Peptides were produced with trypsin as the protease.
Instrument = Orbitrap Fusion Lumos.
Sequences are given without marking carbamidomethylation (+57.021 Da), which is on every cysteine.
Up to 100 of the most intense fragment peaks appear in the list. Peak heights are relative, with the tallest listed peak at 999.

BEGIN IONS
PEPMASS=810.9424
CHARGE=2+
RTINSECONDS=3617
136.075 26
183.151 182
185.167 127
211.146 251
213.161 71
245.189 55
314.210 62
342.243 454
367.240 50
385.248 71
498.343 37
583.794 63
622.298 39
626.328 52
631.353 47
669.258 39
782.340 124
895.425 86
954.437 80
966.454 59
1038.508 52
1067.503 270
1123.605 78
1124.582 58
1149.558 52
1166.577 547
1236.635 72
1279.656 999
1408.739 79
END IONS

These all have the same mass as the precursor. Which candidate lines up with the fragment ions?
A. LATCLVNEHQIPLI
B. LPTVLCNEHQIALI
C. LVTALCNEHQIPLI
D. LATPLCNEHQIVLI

LVTALCNEHQIPLI, option C. Matches (b and y ions) = 6 for A, 2 for B, 11 for C and 1 for D.

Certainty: very strong, 99%
What each peak is:
m/z 245.189: y2 +LI
m/z 342.243: y3 +P
m/z 1236.635: y10
m/z 1408.739: y12 +TA
m/z 213.161: b2 +LV
m/z 314.210: b3 +T
m/z 385.248: b4 +A
m/z 1038.508: b9
m/z 1166.577: b10 +Q
m/z 583.794: b10++
m/z 1279.656: b11 +I
m/z 367.240: b4-H2O
m/z 1149.558: b10-NH3
m/z 185.167: a2
m/z 183.151: internal-IP-CO
m/z 211.146: internal-IP